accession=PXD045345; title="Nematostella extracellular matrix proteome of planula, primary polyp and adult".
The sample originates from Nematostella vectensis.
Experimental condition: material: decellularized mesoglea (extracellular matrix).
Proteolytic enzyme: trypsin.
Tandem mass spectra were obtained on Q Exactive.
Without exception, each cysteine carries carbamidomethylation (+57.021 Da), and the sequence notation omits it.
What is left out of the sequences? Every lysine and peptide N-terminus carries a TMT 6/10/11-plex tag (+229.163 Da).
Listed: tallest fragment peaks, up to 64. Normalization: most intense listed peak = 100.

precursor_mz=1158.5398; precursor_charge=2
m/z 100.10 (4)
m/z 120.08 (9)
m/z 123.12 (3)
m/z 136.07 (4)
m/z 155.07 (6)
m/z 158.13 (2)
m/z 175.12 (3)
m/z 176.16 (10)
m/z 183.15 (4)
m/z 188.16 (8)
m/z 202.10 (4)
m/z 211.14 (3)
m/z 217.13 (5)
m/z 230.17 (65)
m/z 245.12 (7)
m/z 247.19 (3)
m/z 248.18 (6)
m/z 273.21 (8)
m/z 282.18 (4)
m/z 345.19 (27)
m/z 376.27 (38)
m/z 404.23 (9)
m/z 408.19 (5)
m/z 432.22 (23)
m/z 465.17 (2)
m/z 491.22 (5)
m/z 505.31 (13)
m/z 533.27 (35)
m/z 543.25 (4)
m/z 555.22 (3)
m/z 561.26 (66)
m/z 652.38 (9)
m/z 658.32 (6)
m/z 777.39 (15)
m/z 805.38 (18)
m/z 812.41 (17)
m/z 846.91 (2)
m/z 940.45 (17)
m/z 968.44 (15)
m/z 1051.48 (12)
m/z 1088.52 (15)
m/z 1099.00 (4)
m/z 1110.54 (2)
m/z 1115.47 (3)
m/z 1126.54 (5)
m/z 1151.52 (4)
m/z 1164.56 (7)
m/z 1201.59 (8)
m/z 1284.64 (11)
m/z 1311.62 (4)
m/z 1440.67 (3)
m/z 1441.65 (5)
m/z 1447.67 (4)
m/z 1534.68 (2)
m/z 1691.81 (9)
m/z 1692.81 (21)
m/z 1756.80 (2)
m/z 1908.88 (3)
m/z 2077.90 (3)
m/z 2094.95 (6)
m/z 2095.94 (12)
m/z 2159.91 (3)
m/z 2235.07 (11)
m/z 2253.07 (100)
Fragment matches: 376.27: y1, 505.31: y2, 652.38: y3, 812.41: y4, 1088.52: y6, 1201.59: y7, 345.19: b1, 432.22: b2, 561.26: b3, 658.32: b4, 805.38: b5, 968.44: b6, 1115.47: b7, 1284.64: y8-CH4SO, 1691.81: y11-CH4SO, 543.25: b3-H2O, 1051.48: b7-CH4SO, 1164.56: b8-CH4SO, 1311.62: b9-CH4SO, 1440.67: b10-CH4SO, 404.23: a2, 533.27: a3, 777.39: a5, 940.45: a6, 1126.54: precursor-CH4SO^2, 217.13: int. PF-CO, 245.12: int. PF, 408.19: int. PFY, 555.22: int. PFYM[Oxidation], 120.08: Imm-F, 136.07: Imm-Y, 230.17: intact tag
Leading candidate: DSEPFYM[Oxidation]IFECFEK (high, 90%)
Modifications: oxidation on M7 | Intensity explained: 65% | Bonds covered: 12 of 13 | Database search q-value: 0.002 | Taxon: Nematostella vectensis